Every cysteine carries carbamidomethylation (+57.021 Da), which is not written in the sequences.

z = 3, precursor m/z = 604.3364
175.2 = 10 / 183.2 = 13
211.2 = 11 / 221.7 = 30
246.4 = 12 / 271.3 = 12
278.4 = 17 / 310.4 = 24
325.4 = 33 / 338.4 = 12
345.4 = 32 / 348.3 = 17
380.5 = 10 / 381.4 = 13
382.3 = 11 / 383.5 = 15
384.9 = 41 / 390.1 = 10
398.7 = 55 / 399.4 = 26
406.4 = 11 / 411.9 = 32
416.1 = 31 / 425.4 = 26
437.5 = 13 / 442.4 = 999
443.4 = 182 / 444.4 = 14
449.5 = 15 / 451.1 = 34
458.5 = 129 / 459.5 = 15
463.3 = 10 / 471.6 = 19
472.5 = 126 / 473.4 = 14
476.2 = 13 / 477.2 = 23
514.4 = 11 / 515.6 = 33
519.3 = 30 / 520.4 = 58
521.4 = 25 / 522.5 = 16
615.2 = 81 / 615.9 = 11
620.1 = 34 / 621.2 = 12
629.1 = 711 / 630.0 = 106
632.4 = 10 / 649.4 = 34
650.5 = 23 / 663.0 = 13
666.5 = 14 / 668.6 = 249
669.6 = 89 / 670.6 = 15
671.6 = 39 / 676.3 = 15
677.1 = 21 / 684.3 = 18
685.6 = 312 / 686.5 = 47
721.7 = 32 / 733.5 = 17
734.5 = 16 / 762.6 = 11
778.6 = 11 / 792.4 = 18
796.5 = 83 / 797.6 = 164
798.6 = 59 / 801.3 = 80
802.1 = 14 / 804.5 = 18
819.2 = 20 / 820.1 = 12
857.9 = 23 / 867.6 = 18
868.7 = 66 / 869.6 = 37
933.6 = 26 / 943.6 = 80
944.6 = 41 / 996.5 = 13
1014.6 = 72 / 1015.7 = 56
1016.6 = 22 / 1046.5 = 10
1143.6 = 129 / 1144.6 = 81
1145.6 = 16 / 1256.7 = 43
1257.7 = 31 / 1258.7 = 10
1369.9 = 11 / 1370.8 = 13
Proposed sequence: PLATHEFFAEILPGIR
Match probability: 0.99
Molecular formula: C86H131N21O22
Monoisotopic mass: 1809.9778 Da
Precursor mass error: +5.3 ppm
Cleavages seen: 11 of 15
Protein: Putative integral membrane protein containing HD domain (Bd2421, Q6MKH2)
Observed mass: 1809.987 Da
Peak annotations:
221.7 y4^2
325.4 b6^2
345.4 y3
398.7 b7^2
425.4 y4-NH3
442.4 y4
443.4 y4 iso1
472.5 b8^2
520.4 b5
521.4 b5 iso1
620.1 b11-H2O^2
629.1 b11^2
649.4 b6
668.6 y6
669.6 y6 iso1
685.6 b12^2
796.5 b7
797.6 y7
798.6 y7 iso1
801.3 y14^2
819.2 b15^2
868.7 y8
869.6 y8 iso1
943.6 b8
944.6 b8 iso1
1014.6 b9
1143.6 b10
1144.6 b10 iso1
1256.7 b11
1257.7 b11 iso1

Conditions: The protease here was trypsin. Fragmentation: CID. Low-resolution MS/MS; allow 0.5 m/z on fragment masses.